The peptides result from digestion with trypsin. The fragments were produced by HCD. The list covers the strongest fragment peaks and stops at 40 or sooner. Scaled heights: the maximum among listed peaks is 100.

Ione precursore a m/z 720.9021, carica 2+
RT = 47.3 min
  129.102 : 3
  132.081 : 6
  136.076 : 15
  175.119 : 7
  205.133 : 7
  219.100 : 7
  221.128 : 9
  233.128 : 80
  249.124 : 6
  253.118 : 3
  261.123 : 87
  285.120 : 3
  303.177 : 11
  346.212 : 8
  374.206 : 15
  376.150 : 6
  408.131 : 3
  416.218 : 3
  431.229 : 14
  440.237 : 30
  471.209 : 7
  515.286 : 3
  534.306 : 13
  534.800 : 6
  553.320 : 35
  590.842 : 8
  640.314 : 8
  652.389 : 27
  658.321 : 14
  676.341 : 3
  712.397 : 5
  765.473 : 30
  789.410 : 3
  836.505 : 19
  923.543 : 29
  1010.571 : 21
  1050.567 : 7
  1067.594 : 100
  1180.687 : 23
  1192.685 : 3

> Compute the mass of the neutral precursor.
A neutral mass of 1439.790 Da follows from (m/z − 1.00728) × 2.

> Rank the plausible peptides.
[Acetyl]-AFIGSSALVIHQR (almost certain, 99%)

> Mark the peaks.
y1 = 175.119 | a2 = 233.128 | b2 = 261.123 | y2 = 303.177 | a3 = 346.212 | b3 = 374.206 | b4 = 431.229 | y3 = 440.237 | y10++ = 534.306 | y4 = 553.320 | y11++ = 590.842 | y5 = 652.389 | b7-H2O = 658.321 | p-NH3++ = 712.397 | y6 = 765.473 | b8 = 789.410 | y7 = 836.505 | y8 = 923.543 | y9 = 1010.571 | y10-NH3 = 1050.567 | y10 = 1067.594 | y11 = 1180.687

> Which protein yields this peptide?
Zinc finger protein with KRAB and SCAN domains 3 (ZKSCAN3, Q9BRR0), residues 350 to 362.

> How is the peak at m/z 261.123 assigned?
The peak at m/z 261.123 is assigned to b2, which represents the first 2 residues (AF), charge 1+.

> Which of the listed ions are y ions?
y1, y2, y3, y4, y5, y6, y7, y8, y9, y10 and y11.

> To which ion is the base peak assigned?
m/z: 1067.594 | Ion: y10 | Description: the last 10 residues (GSSALVIHQR), charge 1+